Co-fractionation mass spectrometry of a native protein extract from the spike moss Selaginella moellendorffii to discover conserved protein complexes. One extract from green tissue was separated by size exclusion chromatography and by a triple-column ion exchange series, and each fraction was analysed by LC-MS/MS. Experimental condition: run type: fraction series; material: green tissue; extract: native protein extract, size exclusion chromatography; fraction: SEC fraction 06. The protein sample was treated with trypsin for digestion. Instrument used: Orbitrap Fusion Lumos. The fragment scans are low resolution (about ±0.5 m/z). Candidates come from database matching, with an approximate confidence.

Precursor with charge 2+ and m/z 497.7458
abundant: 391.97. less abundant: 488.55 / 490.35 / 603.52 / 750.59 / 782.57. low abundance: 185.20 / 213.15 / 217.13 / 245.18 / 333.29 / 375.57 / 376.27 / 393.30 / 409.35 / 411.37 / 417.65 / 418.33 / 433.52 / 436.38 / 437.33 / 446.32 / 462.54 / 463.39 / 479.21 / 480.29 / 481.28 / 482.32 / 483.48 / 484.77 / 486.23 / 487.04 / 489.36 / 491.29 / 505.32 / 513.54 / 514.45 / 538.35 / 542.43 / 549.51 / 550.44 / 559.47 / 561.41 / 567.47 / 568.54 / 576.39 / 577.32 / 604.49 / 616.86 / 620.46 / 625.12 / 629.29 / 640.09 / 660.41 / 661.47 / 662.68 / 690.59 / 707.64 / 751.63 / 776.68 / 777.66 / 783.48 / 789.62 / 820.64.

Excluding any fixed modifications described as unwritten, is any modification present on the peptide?
Modifications to report: none.

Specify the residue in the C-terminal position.
Arginine (R)

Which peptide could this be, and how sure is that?
DEFLDSLR, probability 0.99

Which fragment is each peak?
490.35 is y4 | 603.52 is y5 +L | 750.59 is y6 +F | 245.18 is b2 +DE | 391.97 is b3 +F | 620.46 is b5 +LD | 820.64 is b7 +SL | 217.13 is a2 | 491.29 is y4 M+1 | 604.49 is y5 M+1 | 751.63 is y6 M+1

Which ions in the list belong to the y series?
y4, y5 and y6.

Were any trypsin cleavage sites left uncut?
Count: 0.

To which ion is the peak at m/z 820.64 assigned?
The ion b7 gives the peak at m/z 820.64; it corresponds to the first 7 residues (DEFLDSL), charge 1+.

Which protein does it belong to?
Methylcrotonoyl-CoA carboxylase subunit alpha, mitochondrial (SELMODRAFT_77392, D8QRV7), residues 210 to 217; the same sequence is also encoded elsewhere (other genes: 4).